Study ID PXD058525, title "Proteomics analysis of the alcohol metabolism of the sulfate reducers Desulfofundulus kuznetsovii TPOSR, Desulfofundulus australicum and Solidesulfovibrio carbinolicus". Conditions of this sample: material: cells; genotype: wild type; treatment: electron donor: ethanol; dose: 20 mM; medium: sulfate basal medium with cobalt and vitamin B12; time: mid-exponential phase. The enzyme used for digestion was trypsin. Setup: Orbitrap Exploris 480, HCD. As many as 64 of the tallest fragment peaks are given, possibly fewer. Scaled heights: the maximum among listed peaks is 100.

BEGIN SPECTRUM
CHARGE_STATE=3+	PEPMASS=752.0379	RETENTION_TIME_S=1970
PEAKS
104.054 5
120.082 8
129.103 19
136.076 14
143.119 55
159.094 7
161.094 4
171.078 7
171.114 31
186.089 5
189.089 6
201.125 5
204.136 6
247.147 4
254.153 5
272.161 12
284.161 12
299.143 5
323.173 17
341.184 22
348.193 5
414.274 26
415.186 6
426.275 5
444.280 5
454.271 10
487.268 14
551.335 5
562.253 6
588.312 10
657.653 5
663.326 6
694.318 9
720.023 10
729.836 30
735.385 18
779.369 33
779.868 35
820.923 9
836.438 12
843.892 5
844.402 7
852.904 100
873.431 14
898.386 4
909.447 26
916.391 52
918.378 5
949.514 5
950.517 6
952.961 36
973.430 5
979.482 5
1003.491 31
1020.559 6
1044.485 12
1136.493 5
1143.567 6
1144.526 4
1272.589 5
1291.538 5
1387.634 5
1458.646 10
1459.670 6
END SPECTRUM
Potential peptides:
* ANFDPNNQAYVALTFTPSGAR | 90%
PTMs: none; Chemical formula: C100H148N28O32; Calculated monoisotopic mass: 2253.0814 Da; Bond coverage: 7 of 20; Residues the ladder does not order: A1-N2, F3-V11, P17-R21
Peaks accounted for: y5 (487.268), y6 (588.312), y7 (735.385), y8 (836.438), y9 (949.514), y10 (1020.559), b2 (186.089), y18-NH3^2 (952.961), immonium F (120.082), immonium Y (136.076), y9 13C (950.517)